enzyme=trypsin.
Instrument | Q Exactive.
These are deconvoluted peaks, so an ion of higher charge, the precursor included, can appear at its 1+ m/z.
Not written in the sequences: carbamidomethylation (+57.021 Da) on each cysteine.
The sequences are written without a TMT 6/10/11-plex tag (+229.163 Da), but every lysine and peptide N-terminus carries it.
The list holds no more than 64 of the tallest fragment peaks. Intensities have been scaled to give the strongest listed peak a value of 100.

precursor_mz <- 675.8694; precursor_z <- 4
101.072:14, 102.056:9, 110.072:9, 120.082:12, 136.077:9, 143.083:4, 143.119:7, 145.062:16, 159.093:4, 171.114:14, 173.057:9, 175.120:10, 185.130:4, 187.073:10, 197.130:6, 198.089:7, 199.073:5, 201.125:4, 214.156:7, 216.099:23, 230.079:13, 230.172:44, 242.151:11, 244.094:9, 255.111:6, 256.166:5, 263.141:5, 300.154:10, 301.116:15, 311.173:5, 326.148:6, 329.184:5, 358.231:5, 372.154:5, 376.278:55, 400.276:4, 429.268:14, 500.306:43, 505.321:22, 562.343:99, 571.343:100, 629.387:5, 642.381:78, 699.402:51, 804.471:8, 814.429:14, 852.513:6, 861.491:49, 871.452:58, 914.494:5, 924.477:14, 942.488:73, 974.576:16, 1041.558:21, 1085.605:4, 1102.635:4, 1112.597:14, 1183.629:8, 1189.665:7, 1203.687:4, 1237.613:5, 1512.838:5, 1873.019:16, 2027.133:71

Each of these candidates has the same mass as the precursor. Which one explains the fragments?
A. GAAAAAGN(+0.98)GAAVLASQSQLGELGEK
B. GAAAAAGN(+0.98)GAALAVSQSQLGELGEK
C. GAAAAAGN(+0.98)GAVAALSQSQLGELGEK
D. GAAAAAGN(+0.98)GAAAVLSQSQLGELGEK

Answer: C
The b and y ions that match come to 18 for A, 17 for B, 20 for C and 18 for D.

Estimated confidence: 99%
Fragment annotation:
376.278	y1
505.321	y2
562.343	y3
804.471	y5
861.491	y6
974.576	y7
1102.635	y8
1189.665	y9
358.231	b2
429.268	b3
500.306	b4
571.343	b5
642.381	b6
699.402	b7
814.429	b8
871.452	b9
942.488	b10
1041.558	b11
1112.597	b12
1183.629	b13
1085.605	y8-NH3
924.477	b10-H2O
914.494	a10
143.083	AA internal
143.119	AV-CO internal
145.062	GN(+0.98)-CO internal
171.114	AV internal
173.057	GN(+0.98) internal
185.130	AL internal
187.073	GE internal
198.089	SQ-H2O internal
201.125	LS internal
214.156	QL-CO internal
216.099	SQ internal
230.079	GN(+0.98)G internal
242.151	QL internal
244.094	AGN(+0.98) internal
256.166	AAL internal
301.116	AGN(+0.98)G internal
311.173	LSQ-H2O internal
329.184	LSQ internal
101.072	imm. Q
102.056	imm. E
230.172	cleaved tag